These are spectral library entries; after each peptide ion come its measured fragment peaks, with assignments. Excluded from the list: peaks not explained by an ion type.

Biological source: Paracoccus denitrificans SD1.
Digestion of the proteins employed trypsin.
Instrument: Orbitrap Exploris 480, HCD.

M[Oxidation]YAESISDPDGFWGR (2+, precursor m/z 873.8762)
136.075 <4> "immonium Y";
175.119 <9> "y1";
201.087 <3> "internal-AE";
232.140 <11> "y2";
247.107 <8> "b2-CH4SO";
270.108 <3> "internal-PDG";
283.111 <55> "a2";
288.120 <3> "internal-AES";
311.106 <51> "b2";
318.145 <12> "b3-CH4SO";
382.143 <53> "b3";
418.219 <11> "y3";
447.188 <6> "b4-CH4SO";
483.189 <4> "a4";
511.184 <14> "b4";
580.208 <6> "b5-H2O";
598.215 <6> "b5";
622.309 <40> "y5";
693.286 <3> "b6-H2O";
834.389 <100> "y7";
949.411 <13> "y8";
1036.446 <55> "y9";
1149.534 <14> "y10";
1236.566 <31> "y11";
1365.605 <26> "y12";
1436.643 <19> "y13"
Match probability: 99%

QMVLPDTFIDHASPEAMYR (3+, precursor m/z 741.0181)
175.119 <9> "y1";
232.111 <16> "a2";
242.095 <19> "b2-H2O";
260.106 <19> "b2";
341.165 <15> "b3-H2O";
342.147 <20> "b3-NH3";
359.174 <19> "b3";
454.247 <11> "b4-H2O";
461.202 <11> "internal-PDTF";
531.243 <9> "y9++";
540.258 <8> "y4";
689.312 <11> "internal-PDTFID";
719.341 <8> "b13-H2O++";
735.014 <18> "p-H2O+++";
766.354 <31> "y6";
769.358 <19> "y13++";
826.872 <11> "y14++";
853.387 <38> "y7";
866.394 <11> "y15-H2O++";
875.398 <100> "y15++";
924.424 <32> "y8";
931.940 <21> "y16++";
981.473 <10> "y17++";
981.978 <16> "y17++ isotope";
1061.484 <25> "y9";
1142.552 <8> "b10-H2O";
1176.509 <27> "y10";
1289.585 <10> "y11"
Match probability: 99%

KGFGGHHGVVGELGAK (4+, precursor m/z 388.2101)
110.072 <26> "immonium H";
120.081 <14> "immonium F";
129.102 <65> "y1-H2O";
130.086 <35> "y1-NH3";
147.113 <64> "y1";
159.076 <8> "internal-GE-CO";
171.113 <26> "internal-LG";
187.071 <18> "internal-GE";
194.631 <16> "y4++";
218.150 <23> "y2";
275.171 <100> "y3";
361.178 <22> "b7++";
381.179 <22> "b8-NH3++";
430.714 <8> "b9-NH3++";
439.225 <88> "b9++";
474.762 <14> "y10-H2O++";
488.759 <20> "b10++";
499.287 <9> "y5-H2O";
517.270 <46> "b11++";
556.310 <18> "y6-H2O";
574.320 <47> "y6";
581.791 <25> "b12++";
584.294 <16> "b6";
721.353 <9> "b7"
Match probability: 99%

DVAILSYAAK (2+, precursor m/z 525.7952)
84.081 <6> "immonium K-NH3";
86.097 <60> "immonium L/I";
88.040 <8> "a1";
129.102 <8> "y1-H2O";
136.076 <17> "immonium Y";
147.113 <7> "y1";
157.134 <33> "internal-AI-CO";
185.129 <15> "internal-AI";
187.108 <100> "a2";
201.123 <9> "y2-NH3";
215.103 <48> "b2";
218.150 <7> "y2";
251.102 <4> "internal-SY";
286.140 <30> "b3";
289.186 <7> "y3";
322.140 <5> "internal-SYA";
452.251 <5> "y4";
539.282 <17> "y5";
652.366 <30> "y6";
765.452 <14> "y7";
836.487 <31> "y8"
Match probability: 99%